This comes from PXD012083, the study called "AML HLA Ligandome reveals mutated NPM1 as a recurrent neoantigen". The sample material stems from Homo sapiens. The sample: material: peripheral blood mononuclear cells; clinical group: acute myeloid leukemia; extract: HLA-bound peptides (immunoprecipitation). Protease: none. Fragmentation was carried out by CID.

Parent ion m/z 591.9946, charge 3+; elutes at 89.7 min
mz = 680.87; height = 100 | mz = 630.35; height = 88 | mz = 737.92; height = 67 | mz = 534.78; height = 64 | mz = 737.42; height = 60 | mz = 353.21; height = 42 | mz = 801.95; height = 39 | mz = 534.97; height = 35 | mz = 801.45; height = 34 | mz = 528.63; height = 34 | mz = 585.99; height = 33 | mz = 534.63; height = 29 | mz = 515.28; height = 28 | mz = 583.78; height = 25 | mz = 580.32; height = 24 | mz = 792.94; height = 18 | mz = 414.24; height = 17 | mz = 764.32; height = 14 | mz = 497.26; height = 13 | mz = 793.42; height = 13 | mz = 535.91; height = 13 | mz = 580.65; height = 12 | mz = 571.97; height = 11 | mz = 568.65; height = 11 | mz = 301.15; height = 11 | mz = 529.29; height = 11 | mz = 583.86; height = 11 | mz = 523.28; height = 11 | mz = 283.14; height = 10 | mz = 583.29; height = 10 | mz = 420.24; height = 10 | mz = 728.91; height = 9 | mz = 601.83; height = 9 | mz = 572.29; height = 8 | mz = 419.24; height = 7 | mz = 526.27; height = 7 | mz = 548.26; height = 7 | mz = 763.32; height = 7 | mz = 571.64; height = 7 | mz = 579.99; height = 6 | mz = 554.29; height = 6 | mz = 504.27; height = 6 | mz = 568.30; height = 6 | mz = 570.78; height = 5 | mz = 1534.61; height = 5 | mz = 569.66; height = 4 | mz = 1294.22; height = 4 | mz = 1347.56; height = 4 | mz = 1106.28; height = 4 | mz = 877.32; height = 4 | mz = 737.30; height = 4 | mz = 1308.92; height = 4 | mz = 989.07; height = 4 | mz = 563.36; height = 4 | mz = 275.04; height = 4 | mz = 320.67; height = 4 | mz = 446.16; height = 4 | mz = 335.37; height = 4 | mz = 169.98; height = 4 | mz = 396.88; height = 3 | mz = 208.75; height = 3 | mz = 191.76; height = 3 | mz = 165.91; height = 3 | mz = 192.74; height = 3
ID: ATQLTGPVMPVRNVYK
ID confidence: 90%
Alternatives: nothing close
Mods: none
Intensity explained: 59%
Bond coverage: 6 of 15
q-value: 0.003
Protein: Large ribosomal subunit protein eL13 (RPL13, P26373)
Location: 147-162
Species: Homo sapiens
Precursor neutral mass: 1772.962 Da
Order not fixed by the main ion series: A1-T2, P7-R12, N13-K16
Annotated peaks:
y(4) 523.28
y(10)++ 601.83
y(11)++ 630.35
y(12)++ 680.87
y(13)++ 737.42
y(14)++ 801.45
y(14)+++ 534.63
b(3) 301.15
b(4) 414.24
b(5) 515.28
b(6) 572.29
y(13)-NH3++ 728.91
y(14)-NH3++ 792.94
b(3)-H2O 283.14
b(5)-H2O 497.26
b(6)-H2O 554.29
parent-H2O+++ 585.99
y(14)+++ isotope 534.97
y(13)++ isotope 737.92
y(14)++ isotope 801.95